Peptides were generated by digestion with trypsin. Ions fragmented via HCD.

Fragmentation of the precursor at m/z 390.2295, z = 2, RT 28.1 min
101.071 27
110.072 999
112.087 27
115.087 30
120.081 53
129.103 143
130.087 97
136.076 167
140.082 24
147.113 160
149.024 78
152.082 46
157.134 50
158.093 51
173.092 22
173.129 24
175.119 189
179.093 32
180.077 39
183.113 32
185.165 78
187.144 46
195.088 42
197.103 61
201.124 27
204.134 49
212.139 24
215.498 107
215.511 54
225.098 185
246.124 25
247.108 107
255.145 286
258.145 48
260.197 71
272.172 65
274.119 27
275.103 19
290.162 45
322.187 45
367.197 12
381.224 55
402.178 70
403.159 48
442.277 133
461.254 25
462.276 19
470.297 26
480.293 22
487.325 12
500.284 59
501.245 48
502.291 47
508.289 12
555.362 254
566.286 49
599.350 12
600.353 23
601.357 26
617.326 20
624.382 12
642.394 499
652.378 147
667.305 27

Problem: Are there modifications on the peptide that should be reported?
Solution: None.

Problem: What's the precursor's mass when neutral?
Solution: M = (m/z − 1.00728) × 2 = 778.444 Da.

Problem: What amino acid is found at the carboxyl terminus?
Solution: The residue is arginine (R).

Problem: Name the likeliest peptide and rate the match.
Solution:
  HSLGLPR	0.98

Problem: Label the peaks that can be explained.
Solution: 110.072: imm. H, 642.394: y6, 255.145: y2-17, 555.362: y5, 175.119: y1, 225.098: b2, 442.277: y4, 272.172: y2, 197.103: a2, 381.224: parent-18(2+), 158.093: y1-17, 258.145: internal-SLG, 183.113: internal-SL-18, 201.124: internal-SL, 112.087: imm. R-17, 173.129: internal-SL-28, 480.293: a5, 508.289: b5, 624.382: y6-18

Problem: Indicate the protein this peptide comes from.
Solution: Death domain-associated protein 6 (DAXX, Q9UER7, Homo sapiens), residues 300 to 306.

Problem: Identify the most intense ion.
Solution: m/z 110.072 is labelled imm. H, which refers to the immonium ion of histidine.

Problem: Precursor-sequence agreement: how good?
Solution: Calculated m/z 390.2298 implies an error of -0.7 ppm.

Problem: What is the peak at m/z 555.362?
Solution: Ion y5 is the peak at m/z 555.362: the last 5 residues (LGLPR), charge 1+.